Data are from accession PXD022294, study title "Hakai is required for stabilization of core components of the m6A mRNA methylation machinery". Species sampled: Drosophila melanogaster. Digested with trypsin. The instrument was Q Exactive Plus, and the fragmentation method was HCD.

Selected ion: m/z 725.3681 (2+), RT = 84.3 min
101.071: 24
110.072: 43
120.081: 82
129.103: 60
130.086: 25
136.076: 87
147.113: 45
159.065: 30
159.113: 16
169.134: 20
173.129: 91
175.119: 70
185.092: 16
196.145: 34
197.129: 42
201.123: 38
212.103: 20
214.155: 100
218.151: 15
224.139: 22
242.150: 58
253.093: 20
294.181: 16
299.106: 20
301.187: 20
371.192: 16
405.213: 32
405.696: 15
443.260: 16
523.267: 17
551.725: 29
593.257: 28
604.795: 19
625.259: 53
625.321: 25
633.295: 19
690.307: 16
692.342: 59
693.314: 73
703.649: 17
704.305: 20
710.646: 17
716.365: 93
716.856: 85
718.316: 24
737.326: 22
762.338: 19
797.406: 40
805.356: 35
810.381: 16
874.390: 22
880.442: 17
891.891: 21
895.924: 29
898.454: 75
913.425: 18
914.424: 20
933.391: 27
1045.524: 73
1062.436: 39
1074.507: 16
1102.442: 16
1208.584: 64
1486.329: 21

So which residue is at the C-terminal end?
Lysine, i.e. K.

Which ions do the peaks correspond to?
y1 +K (147.113); y2 +F (294.181); y5 +HGH (625.321); y7 +TA (797.406); y8 +T (898.454); y9 +F (1045.524); y9++ (523.267); y10 +Y (1208.584); y10++ (604.795); b2 +QL (242.150); b3 +Y (405.213); y1-H2O (129.103); y1-NH3 (130.086); y8-H2O (880.442); b2-H2O (224.139); a1 (101.071); a2 (214.155); precursor-H2O++ (716.365); precursor-NH3++ (716.856); immonium H (110.072); immonium F (120.081); immonium Y (136.076)

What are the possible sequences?
QLYFTTAHGHFK
Conf.: confident
Alternatives: none found

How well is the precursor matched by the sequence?
That is an error of +1.1 ppm, since the calculated m/z is 725.3673.

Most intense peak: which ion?
Ion: a2. m/z: 214.155. Corresponds to the first 2 residues (QL), charge 1+, minus CO.